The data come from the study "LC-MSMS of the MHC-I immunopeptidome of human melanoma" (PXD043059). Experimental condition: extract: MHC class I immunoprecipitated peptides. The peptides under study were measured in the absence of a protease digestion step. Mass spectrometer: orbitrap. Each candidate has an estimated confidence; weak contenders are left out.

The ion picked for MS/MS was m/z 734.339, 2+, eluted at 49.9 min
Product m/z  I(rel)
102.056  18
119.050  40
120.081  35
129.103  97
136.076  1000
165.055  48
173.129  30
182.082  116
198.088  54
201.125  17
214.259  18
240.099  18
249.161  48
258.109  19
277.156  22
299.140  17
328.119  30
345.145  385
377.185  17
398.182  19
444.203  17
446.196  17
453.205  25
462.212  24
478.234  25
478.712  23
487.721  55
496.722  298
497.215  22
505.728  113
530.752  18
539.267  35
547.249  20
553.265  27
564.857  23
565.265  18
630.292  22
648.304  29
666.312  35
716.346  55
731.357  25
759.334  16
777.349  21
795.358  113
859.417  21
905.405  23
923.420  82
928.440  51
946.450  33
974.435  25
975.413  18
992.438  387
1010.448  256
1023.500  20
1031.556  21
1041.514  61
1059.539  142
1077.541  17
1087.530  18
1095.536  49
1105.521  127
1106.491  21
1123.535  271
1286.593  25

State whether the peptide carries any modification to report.
Yes. On the peptide: oxidation on M3.

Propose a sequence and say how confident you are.
KTM[+15.9949]TSTEQSLYY
Assignment confidence: 99%

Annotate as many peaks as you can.
  136.076 Y immonium
  992.438 b9-H2O
  345.145 y2
  496.722 b9-H2O++
  1123.535 b10
  1010.448 b9
  1059.539 b10-CH4SO
  1105.521 b10-H2O
  182.082 y1
  505.728 b9++
  795.358 b7
  923.420 b8
  1095.536 a10
  249.161 internal LY-CO
  666.312 b6
  946.450 b9-CH4SO
  173.129 internal SL-CO
  648.304 b6-H2O
  553.265 b10-H2O++
  453.205 b8-H2O++
  731.357 b7-CH4SO
  1286.593 b11
  478.234 b4
  462.212 b8++
  905.405 b8-H2O
  277.156 internal LY
  497.215 b9-NH3++
  859.417 b8-CH4SO
  777.349 b7-H2O
  398.182 b7++
  258.109 internal EQ
  102.056 E immonium
  565.265 b5
  240.099 internal EQ-H2O
  377.185 b3
  201.125 internal SL

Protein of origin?
Protein GREB1 (GREB1, Q4ZG55), residues 1301 to 1312.

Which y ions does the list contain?
y1 and y2.

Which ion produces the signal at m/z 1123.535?
The peak at m/z 1123.535 is assigned to b10, which represents the first 10 residues (KTMTSTEQSL), charge 1+.

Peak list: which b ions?
b3, b4, b5, b6, b7, b8, b9, b10 and b11.